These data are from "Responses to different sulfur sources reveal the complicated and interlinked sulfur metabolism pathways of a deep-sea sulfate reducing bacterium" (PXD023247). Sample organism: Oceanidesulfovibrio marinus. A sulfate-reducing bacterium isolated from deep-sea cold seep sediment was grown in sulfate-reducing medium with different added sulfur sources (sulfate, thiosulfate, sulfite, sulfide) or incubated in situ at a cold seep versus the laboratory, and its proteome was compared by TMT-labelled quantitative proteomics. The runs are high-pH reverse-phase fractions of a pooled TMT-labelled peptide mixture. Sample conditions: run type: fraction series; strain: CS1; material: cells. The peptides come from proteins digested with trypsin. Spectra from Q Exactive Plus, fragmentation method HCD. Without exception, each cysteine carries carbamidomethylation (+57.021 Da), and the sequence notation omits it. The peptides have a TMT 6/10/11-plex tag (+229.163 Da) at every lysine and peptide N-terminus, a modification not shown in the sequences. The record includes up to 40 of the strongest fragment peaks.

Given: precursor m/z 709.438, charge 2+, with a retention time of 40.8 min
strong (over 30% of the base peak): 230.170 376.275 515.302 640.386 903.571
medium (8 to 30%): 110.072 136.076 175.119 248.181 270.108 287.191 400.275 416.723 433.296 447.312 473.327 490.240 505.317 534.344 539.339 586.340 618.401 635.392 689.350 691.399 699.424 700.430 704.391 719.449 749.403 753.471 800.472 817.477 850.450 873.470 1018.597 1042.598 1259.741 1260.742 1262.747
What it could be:
1. GIDALTLEK | very high
Modified residues: only the fixed ones
Chemical formula: C58[13C]8H114N12[15N]2O19
Backbone bonds with an ion: 8 of 8
From protein: Transcriptional regulatory protein (DQK91_02605, A0A6P1ZLK3)
Location: 158-166
Residues the ladder does not order: none
Fragment assignments: 376.275: y1, 505.317: y2, 618.401: y3, 719.449: y4, 903.571: y6, 1018.597: y7, 287.191: b1, 400.275: b2, 515.302: b3, 586.340: b4, 699.424: b5, 800.472: b6, 1042.598: b8, 700.430: p-H2O(2+), 230.170: tag ion